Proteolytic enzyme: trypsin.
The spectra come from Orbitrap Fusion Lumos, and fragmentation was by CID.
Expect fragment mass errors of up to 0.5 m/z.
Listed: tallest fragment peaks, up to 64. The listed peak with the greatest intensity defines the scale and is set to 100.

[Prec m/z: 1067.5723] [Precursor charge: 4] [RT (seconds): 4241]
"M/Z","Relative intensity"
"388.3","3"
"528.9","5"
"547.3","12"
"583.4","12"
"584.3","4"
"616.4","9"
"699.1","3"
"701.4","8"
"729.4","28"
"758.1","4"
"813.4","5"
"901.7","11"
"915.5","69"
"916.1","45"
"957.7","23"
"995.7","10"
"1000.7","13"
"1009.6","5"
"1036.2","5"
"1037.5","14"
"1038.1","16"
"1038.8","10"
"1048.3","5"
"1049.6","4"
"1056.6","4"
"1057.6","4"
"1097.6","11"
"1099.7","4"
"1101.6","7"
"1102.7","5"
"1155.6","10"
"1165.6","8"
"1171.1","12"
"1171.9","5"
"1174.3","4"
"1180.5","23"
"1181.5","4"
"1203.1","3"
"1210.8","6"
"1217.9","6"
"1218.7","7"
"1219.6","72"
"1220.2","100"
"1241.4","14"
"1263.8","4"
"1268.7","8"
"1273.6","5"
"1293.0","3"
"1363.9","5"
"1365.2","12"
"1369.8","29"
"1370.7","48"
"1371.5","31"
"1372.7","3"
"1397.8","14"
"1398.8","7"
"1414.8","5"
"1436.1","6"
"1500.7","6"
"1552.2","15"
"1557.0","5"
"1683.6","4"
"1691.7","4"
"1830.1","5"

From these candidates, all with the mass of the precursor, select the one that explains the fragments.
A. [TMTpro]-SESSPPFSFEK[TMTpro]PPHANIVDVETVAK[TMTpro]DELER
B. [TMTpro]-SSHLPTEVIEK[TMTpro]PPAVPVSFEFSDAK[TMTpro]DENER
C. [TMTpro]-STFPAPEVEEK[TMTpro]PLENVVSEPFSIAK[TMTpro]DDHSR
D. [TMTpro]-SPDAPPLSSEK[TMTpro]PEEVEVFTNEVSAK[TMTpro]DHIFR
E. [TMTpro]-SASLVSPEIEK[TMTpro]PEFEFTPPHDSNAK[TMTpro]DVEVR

Result: B, [TMTpro]-SSHLPTEVIEK[TMTpro]PPAVPVSFEFSDAK[TMTpro]DENER.

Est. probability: 0.99
Explained peaks:
b7++	528.9
y4	547.3
y7++	583.4
b3	616.4
a4	701.4
b4	729.4
y10++	758.1
b11++	915.5
y20+++	957.7
y21+++	1000.7
y15++	1037.5
b14++	1048.3
b7	1056.6
b15++	1097.6
b8	1155.6
y7	1165.6
y18++	1171.1
y26+++	1180.5
y19-H2O++	1210.8
y19++	1219.6
b26+++	1241.4
b9	1268.7
y29+++	1293.0
b29+++	1365.2
a10	1369.8
b10	1397.8
b10 13C	1398.8
y20++	1436.1
y21++	1500.7
b23++	1552.2
y22++	1557.0
b11	1830.1